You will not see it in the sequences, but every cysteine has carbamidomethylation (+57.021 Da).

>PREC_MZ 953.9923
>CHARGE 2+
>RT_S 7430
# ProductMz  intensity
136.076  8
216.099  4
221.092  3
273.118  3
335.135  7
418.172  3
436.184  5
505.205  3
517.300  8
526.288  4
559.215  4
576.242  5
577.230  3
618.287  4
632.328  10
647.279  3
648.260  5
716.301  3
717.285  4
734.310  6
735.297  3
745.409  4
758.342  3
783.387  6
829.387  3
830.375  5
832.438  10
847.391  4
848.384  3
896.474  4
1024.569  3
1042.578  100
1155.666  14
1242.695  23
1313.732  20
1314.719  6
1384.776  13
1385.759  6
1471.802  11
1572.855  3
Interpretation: YGNTSAASIPLSIDQELK
Posterior probability: 99%
Also possible: none close
PTMs: none
Formula: C83H135N21O30
Calculated monoisotopic mass: 1905.9684 Da
From protein: Beta-ketoacyl-[acyl-carrier-protein] synthase III (fabH, P68795)
Position in protein: 266-283
Taxon: Staphylococcus aureus
Annotated peaks:
- imm. Y, 136.076
- int NT, 216.099
- b2, 221.092
- int GNT, 273.118
- b3, 335.135
- b4-18, 418.172
- b4, 436.184
- b5-18, 505.205
- y4, 517.300
- int PLSID, 526.288
- b6-18, 576.242
- b6-17, 577.230
- y5, 632.328
- b7-18, 647.279
- b7-17, 648.260
- b8-18, 734.310
- b8-17, 735.297
- y6, 745.409
- y7, 832.438
- b9-18, 847.391
- b9-17, 848.384
- y9-18, 1024.569
- y9, 1042.578
- y10, 1155.666
- y11, 1242.695
- y12, 1313.732
- y13, 1384.776
- y14, 1471.802
- y15, 1572.855

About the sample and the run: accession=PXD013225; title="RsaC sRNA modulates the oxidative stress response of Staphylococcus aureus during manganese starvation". Biological source: Staphylococcus aureus. The study examines how the atypical small RNA RsaC of Staphylococcus aureus controls the oxidative stress response, manganese import and nutritional immunity. Label-free proteomics compared cytoplasmic proteins of tested strains grown for 6 h in BHI or in manganese-depleted (chelex-treated) BHI with or without added MnCl2. Cytoplasmic protein extracts from cells grown 6 h, trypsin digestion, label-free spectral count nanoLC-MS/MS (TripleTOF 5600 or Q Exactive), in triplicate. The sample: material: cytoplasmic proteins; method: label-free nanoLC-MS/MS. Digestion was done with trypsin.